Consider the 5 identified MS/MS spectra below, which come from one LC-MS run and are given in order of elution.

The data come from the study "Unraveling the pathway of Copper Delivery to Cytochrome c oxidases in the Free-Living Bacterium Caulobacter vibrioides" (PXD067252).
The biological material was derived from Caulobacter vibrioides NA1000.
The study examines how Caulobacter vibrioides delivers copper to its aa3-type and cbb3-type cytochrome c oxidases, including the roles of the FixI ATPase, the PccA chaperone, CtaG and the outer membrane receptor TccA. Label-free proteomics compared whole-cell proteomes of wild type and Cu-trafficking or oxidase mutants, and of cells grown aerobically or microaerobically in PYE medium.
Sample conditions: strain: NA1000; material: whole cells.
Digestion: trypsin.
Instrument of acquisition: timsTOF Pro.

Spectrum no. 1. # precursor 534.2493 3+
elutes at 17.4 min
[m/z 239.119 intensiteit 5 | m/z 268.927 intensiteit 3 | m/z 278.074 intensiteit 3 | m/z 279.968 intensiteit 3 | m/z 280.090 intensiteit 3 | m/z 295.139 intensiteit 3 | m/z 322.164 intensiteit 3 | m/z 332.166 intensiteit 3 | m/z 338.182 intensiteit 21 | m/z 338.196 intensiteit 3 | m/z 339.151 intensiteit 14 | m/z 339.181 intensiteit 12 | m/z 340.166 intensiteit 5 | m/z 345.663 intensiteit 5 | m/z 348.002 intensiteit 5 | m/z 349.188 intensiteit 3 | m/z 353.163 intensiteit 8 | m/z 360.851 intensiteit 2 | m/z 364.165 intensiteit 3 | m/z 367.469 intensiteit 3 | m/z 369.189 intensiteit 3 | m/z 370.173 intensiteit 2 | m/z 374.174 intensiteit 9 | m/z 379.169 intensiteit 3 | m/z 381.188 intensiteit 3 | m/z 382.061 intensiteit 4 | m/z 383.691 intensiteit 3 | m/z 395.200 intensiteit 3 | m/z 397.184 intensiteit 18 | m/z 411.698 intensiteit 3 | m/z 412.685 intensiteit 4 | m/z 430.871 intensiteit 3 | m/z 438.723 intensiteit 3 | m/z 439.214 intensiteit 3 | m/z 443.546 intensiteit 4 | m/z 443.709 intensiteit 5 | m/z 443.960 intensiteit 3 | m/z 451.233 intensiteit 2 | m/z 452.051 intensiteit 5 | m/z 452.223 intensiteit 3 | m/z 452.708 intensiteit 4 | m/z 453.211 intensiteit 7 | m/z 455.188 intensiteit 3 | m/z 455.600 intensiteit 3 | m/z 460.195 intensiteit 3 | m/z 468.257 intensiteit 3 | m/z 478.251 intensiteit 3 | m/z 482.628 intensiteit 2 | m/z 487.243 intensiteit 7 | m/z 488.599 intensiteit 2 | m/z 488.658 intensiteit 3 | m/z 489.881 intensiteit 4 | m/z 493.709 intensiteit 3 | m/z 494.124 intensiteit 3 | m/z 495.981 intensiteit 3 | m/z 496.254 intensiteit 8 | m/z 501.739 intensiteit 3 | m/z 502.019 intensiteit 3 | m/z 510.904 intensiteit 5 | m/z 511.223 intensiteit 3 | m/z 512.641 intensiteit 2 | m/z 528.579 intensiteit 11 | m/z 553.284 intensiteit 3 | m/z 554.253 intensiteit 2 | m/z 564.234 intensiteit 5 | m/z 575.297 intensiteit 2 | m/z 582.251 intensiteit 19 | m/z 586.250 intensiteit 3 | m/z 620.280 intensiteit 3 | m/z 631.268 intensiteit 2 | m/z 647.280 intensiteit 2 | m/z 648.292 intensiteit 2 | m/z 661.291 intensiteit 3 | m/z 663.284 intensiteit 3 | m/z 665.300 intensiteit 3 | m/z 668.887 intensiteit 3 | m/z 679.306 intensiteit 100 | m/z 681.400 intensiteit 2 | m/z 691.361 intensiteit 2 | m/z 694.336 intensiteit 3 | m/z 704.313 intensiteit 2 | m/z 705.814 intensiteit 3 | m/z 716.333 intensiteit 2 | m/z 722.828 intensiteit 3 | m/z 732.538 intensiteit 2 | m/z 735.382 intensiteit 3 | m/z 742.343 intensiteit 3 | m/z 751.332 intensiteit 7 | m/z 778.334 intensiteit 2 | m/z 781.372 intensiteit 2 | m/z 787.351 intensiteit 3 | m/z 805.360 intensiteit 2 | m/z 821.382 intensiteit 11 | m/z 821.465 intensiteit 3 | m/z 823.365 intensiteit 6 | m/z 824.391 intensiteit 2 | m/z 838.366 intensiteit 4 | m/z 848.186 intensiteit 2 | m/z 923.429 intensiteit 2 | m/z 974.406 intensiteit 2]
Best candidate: VGTHTPNGGTPEDYR
Estimated confidence: very high
Modified residues: none
Formula: C67H101N21O25
Calculated mass: 1599.7277 Da
Backbone bonds with an ion: 9 of 14
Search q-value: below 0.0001
Source protein: CRP-family transcription regulator (CCNA_01478, A0A0H3C6P7)
Organism: Caulobacter vibrioides
Order not shown by the fragments: T3-H4, P6-G9, Y14-R15
Assigned peaks: y2 (338.18), b7-NH3(2+) (345.66), int(TPNG) (370.17), b8-NH3(2+) (374.17), b4 (395.20), int(GTHT) (397.18), y3 (453.21), a5 (468.26), b5 (496.25), b11-NH3(2+) (501.74), parent-NH3(3+) (528.58), y4-H2O (564.23), b6-H2O (575.30), y4 (582.25), y5-H2O (661.29), y5 (679.31), y13(2+) (722.83), y14-H2O(2+) (742.34), y14(2+) (751.33), b9 (821.38)

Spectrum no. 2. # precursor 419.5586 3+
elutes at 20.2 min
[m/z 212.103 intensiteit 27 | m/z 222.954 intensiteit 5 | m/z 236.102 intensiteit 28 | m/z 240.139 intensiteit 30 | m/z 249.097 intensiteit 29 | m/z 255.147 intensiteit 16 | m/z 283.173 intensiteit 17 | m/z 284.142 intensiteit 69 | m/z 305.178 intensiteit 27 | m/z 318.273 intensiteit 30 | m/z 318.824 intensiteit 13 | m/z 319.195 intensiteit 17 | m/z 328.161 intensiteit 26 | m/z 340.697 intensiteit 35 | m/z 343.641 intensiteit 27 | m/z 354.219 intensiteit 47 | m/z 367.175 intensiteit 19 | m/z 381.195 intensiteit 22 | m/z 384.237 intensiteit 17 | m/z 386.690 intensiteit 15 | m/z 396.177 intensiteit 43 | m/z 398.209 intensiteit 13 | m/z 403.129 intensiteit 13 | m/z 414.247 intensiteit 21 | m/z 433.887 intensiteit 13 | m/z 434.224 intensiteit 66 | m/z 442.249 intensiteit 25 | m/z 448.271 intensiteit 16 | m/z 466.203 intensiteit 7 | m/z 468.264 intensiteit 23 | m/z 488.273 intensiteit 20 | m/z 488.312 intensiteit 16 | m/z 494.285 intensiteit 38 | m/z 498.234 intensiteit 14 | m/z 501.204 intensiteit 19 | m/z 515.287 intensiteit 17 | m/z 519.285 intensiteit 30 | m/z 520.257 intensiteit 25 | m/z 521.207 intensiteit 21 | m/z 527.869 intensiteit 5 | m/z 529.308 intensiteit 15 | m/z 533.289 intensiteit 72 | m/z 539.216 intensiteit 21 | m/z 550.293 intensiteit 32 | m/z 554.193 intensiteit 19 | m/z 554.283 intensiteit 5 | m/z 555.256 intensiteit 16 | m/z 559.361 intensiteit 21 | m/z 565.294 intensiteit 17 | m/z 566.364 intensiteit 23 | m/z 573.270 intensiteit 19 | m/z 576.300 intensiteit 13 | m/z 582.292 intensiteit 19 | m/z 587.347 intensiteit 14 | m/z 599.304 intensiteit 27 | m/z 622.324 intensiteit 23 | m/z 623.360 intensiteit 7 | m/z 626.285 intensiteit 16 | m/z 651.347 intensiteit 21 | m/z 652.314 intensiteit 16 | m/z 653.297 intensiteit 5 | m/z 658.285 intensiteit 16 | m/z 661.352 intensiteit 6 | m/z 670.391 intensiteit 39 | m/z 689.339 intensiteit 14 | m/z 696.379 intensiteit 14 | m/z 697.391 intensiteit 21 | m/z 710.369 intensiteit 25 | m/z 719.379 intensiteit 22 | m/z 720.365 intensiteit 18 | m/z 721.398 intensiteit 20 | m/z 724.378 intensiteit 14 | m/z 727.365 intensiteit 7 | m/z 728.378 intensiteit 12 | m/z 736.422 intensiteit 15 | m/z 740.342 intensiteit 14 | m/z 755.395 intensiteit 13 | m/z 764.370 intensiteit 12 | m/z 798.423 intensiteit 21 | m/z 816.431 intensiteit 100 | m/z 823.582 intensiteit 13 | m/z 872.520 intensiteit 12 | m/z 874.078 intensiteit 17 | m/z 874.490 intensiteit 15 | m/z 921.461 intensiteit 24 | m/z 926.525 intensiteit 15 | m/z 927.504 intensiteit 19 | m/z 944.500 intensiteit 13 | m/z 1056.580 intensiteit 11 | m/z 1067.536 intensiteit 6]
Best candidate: SPQKPWVDTAK
Estimated confidence: very high
Modified residues: none
Formula: C57H89N15O17
Calculated mass: 1255.6561 Da
Backbone bonds with an ion: 6 of 10
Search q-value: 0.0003
Source protein: Glucan 1,4-beta-glucosidase (CCNA_00839, A0A0H3C7X7)
Organism: Caulobacter vibrioides
Order not shown by the fragments: S1-K4, A10-K11
Assigned peaks: y3 (319.20), y4 (434.22), int(PWVD) (498.23), y5-H2O (515.29), b9(2+) (520.26), y5 (533.29), a6 (696.38), y6 (719.38), b6 (724.38), y7-H2O (798.42), y7 (816.43), b8-NH3 (921.46), y8-H2O (926.53), y8-NH3 (927.50)

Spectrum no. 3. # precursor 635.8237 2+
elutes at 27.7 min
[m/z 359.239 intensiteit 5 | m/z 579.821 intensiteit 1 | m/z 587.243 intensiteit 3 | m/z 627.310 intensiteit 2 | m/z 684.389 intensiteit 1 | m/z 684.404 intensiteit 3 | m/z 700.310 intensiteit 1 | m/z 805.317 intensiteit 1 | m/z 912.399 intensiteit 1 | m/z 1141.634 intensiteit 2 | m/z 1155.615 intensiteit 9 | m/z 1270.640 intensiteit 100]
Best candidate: DRAEDIPDLAR
Estimated confidence: high
Modified residues: none
Formula: C52H87N17O20
Calculated mass: 1269.6313 Da
Backbone bonds with an ion: 3 of 10
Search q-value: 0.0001
Source protein: DNA-binding transcriptional regulator NtrC (ntrC, A0A0H3C8A1)
Organism: Caulobacter vibrioides
Order not shown by the fragments: R2-D5, I6-D8, L9-R11
Assigned peaks: y3 (359.24), b5 (587.24), parent-NH3(2+) (627.31), y6 (684.40), b8 (912.40), y10 (1155.62), parent (1270.64)

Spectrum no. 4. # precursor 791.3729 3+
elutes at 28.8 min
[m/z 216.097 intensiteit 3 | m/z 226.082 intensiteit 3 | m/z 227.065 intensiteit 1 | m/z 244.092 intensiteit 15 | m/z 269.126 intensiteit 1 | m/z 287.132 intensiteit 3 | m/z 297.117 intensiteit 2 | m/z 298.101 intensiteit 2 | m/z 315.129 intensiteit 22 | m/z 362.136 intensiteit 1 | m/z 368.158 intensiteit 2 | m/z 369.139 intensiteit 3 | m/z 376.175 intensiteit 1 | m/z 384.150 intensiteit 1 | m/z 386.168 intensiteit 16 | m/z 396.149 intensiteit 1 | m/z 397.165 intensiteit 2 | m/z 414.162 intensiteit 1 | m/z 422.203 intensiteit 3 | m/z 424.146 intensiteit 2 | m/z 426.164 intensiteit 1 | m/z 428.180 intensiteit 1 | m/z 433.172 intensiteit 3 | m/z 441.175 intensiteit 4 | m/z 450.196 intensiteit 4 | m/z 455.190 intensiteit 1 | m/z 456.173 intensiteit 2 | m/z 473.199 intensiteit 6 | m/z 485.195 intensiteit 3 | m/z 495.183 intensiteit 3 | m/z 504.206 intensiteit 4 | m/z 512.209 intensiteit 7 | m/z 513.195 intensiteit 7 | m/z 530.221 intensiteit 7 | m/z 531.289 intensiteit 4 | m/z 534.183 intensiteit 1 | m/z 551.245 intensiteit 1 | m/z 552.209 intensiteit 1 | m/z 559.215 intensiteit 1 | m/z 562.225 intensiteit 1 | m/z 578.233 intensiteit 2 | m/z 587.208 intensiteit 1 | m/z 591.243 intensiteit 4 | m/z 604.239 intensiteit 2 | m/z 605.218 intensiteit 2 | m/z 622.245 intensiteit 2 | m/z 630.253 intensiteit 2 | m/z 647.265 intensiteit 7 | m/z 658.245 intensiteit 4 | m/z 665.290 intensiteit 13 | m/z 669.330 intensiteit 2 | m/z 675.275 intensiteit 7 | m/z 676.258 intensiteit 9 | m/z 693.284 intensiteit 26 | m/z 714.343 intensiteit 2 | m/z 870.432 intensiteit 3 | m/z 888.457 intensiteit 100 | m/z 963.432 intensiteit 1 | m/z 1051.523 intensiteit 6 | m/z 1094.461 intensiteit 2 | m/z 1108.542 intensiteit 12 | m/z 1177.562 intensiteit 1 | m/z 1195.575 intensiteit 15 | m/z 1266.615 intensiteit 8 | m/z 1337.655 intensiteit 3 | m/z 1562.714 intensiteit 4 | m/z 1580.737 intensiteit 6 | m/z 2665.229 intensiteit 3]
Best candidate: NEAASGYPPYNIERTGENAYR
Estimated confidence: high
Modified residues: none
Formula: C102H150N30O36
Calculated mass: 2371.0829 Da
Backbone bonds with an ion: 7 of 20
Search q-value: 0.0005
Source protein: Small heat shock protein (CCNA_02341, A0A0H3CAF1)
Organism: Caulobacter vibrioides
Order not shown by the fragments: N1-E2, P8-R14, T15-R21
Assigned peaks: a2 (216.10), b2-H2O (226.08), b2-NH3 (227.07), b2 (244.09), a3 (287.13), b3-H2O (297.12), b3-NH3 (298.10), b3 (315.13), b4-H2O (368.16), b4-NH3 (369.14), b4 (386.17), b5-H2O (455.19), b5-NH3 (456.17), b5 (473.20), b6-H2O (512.21), b6-NH3 (513.20), b6 (530.22), a7 (665.29), b7-H2O (675.28), b7-NH3 (676.26), b7 (693.28), int(PPYNIE) (714.34), b14 (1562.71)

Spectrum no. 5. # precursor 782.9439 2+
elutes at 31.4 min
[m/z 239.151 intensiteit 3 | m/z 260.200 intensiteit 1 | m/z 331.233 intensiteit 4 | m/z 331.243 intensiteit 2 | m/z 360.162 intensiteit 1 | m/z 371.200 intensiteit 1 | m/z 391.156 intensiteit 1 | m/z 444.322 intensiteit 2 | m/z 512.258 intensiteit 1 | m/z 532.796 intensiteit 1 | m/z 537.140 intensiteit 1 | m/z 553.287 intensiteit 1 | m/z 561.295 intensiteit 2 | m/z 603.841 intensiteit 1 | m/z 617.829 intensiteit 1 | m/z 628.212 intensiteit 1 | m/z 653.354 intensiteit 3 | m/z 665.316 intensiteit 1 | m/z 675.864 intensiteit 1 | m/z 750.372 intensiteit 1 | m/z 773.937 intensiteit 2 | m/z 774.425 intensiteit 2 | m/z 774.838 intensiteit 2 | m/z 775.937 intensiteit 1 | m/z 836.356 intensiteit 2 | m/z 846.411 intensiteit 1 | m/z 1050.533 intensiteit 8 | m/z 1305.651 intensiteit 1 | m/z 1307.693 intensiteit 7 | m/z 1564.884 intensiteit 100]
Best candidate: VRDHTAAELGALALK
Estimated confidence: high
Modified residues: none
Formula: C68H117N21O21
Calculated mass: 1563.8733 Da
Backbone bonds with an ion: 5 of 14
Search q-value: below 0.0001
Source protein: Glycerophosphoryl diester phosphodiesterase (CCNA_02240, A0A0H3C9X0)
Organism: Caulobacter vibrioides
Order not shown by the fragments: V1-D3, H4-G10, L14-K15
Assigned peaks: b2-NH3 (239.15), y2 (260.20), y3 (331.23), b3 (371.20), y4 (444.32), b11(2+) (561.30), b12(2+) (617.83), b13(2+) (653.35), parent-H2O(2+) (773.94), parent-NH3(2+) (774.43), b10 (1050.53), parent (1564.88)